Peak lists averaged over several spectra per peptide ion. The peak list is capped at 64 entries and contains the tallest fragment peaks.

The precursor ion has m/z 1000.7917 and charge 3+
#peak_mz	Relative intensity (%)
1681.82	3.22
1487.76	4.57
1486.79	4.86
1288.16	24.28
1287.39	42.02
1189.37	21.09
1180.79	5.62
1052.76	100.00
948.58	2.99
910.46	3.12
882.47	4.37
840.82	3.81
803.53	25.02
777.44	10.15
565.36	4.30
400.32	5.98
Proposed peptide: DGGVVPVWSPPAASGHSDSYAADEADISSR
Conf.: 60%
Alternatives: nothing close
Annotated peaks:
| m/z | ion |
|---|---|
| 777.44 | y7 |
| 840.82 | y16(2+) |
| 1052.76 | y21(2+) |
| 1189.37 | y23(2+) |
| 1287.39 | y25(2+) |
| 803.53 | y15-H2O(2+) |
| 400.32 | a5 |

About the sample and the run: Sample from Zea mays. Spectra were acquired by HCD fragmentation. The fragment scans are low resolution (about ±0.5 m/z).